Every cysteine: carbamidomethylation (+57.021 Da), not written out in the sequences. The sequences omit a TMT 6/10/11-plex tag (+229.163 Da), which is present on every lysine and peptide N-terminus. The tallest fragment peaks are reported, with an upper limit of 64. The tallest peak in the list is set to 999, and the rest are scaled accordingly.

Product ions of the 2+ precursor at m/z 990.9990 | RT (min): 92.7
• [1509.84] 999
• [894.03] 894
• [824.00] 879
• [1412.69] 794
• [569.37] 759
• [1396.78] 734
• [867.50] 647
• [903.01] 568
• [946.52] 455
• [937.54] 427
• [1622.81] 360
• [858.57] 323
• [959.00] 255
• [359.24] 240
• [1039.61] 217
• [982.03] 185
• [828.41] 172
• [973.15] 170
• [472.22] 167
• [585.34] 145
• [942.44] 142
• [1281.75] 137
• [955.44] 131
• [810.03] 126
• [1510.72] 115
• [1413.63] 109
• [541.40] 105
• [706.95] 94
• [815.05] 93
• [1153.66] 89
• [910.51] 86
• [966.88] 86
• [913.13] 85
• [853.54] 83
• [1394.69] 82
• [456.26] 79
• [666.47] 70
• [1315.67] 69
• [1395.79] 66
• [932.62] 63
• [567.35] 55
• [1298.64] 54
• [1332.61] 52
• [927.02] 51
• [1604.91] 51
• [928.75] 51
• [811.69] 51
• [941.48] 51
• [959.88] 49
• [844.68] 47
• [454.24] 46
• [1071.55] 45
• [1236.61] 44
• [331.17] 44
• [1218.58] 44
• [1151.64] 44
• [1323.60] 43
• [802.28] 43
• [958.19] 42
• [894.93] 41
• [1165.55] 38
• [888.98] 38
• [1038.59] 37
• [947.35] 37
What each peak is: 331.17 (a1+) | 359.24 (b1+) | 454.24 (y5-H2O+) | 456.26 (b2+) | 472.22 (y5+) | 541.40 (a3+) | 567.35 (y6-H2O+) | 569.37 (b3+) | 585.34 (y6+) | 666.47 (b4+) | 706.95 (y13++) | 815.05 (b12-H2O++) | 824.00 (b12++) | 828.41 (y8+) | 867.50 (b13++) | 903.01 (b14++) | 910.51 (b6+) | 942.44 (y9+) | 946.52 (b15++) | 982.03 (parent-H2O++) | 1039.61 (b7+) | 1071.55 (y10+) | 1153.66 (b8+) | 1218.58 (y11+) | 1281.75 (b9+) | 1298.64 (y12-NH3+) | 1315.67 (y12+) | 1394.69 (y13-H2O+) | 1395.79 (y13-H2O+ isotope) | 1396.78 (b10+) | 1412.69 (y13+) | 1413.63 (y13+ isotope) | 1509.84 (b11+) | 1510.72 (b11+ isotope) | 1604.91 (y15-H2O+) | 1622.81 (y15+)
Call: EPLPPFENQDIHSASA (very high, 99%)
Calculated monoisotopic mass: 1979.9792 Da
Error: +2.2 ppm
Explained intensity: 73%
Bond coverage: 15 of 15
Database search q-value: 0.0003
Protein match: Phosphatidate phosphatase LPIN1 (LPIN1, Q14693)
Species: Homo sapiens

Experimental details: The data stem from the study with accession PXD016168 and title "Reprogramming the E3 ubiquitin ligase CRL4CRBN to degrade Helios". Sample from Homo sapiens. Conditions of this sample: run type: fraction series; strain: Jurkat; material: cells; health: T-cell acute lymphoblastic leukemia cell line; time: 4 hours; tmt channels: vehicle (DMSO) x3, ALV1 1 µM, ALV2 1 µM; fraction: 10. Proteolysis: trypsin. Acquired on Orbitrap Fusion Lumos with CID. Low-resolution MS/MS; allow 0.5 m/z on fragment masses.